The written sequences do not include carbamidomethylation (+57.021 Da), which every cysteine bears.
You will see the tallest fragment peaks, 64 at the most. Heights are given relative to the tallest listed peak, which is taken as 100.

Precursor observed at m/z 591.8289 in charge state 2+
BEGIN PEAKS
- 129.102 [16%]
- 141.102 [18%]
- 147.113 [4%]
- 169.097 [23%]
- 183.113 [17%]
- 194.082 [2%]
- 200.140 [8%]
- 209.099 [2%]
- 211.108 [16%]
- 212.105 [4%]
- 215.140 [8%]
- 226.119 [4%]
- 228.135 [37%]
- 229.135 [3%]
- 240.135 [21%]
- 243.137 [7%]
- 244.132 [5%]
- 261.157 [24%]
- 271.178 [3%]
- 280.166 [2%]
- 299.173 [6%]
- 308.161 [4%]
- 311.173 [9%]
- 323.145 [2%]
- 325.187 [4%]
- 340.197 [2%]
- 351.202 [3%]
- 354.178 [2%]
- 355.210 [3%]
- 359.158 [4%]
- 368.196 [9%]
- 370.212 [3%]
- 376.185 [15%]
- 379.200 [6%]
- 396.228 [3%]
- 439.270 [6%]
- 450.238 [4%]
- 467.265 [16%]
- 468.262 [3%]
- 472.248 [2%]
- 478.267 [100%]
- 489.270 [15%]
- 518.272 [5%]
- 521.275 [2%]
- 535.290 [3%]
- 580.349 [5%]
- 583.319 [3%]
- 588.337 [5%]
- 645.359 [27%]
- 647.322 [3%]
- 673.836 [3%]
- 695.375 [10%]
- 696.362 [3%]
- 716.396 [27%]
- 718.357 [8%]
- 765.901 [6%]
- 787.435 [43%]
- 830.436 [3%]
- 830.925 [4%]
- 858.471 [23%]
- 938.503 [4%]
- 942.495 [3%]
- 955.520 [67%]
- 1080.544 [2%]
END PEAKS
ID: not identified

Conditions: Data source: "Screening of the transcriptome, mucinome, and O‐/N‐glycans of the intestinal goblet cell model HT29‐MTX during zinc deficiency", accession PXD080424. The material is from Homo sapiens. The peptides come from proteins digested with trypsin. Instrument: Orbitrap Eclipse (fragmentation by HCD).